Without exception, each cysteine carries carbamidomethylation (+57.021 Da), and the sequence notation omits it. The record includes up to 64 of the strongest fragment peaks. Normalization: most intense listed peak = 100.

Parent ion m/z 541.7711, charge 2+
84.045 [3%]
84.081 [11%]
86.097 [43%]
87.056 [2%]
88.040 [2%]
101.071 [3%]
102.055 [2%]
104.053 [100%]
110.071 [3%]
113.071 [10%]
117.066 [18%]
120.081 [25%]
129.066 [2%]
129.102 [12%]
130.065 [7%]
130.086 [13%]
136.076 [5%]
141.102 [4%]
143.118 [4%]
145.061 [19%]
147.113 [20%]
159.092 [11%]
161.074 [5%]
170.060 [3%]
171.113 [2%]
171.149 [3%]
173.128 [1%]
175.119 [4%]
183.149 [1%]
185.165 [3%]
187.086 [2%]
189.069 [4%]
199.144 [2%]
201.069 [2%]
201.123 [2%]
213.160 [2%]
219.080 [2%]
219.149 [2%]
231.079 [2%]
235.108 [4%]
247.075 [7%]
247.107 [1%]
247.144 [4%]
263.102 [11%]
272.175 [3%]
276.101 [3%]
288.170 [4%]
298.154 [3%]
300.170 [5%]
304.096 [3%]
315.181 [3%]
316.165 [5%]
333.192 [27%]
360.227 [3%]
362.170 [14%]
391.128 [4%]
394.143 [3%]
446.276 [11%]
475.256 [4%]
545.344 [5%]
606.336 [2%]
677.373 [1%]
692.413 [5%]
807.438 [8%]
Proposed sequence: SGMDFVLWK
Posterior probability: 99%
Alternative assignments: none close
Formula: C51H75N11O13S
Precursor mass error: +0.9 ppm
Backbone bonds with an ion: 7 of 8
Protein match: Cysteine--tRNA ligase (cysS, B6EH43)
Observed mass: 1081.528 Da
Matched peaks: 84.081 imm. K-NH3, 86.097 imm. L/I, 88.040 imm. D, 104.053 imm. M, 117.066 a2, 120.081 imm. F, 129.102 y1-H2O, 130.086 y1-NH3, 145.061 b2, 147.113 y1, 159.092 imm. W, 161.074 int(GM-CO), 185.165 int(VL-CO), 189.069 int(GM), 213.160 int(VL), 219.080 int(MD-CO), 219.149 int(FV-CO), 235.108 int(DF-CO), 247.075 int(MD), 247.144 int(FV), 263.102 int(DF), 272.175 int(LW-CO), 276.101 b3, 300.170 int(LW), 304.096 int(GMD), 315.181 y2-H2O, 316.165 y2-NH3, 333.192 y2, 360.227 int(FVL), 362.170 int(DFV), 391.128 b4, 394.143 int(MDF), 446.276 y3, 475.256 int(DFVL), 545.344 y4, 692.413 y5, 807.438 y6

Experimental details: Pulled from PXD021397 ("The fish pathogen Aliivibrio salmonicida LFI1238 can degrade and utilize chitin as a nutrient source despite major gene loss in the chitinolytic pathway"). Taxon: Aliivibrio salmonicida LFI1238. The protein sample was treated with trypsin for digestion. Recorded with HCD fragmentation (instrument: Q Exactive).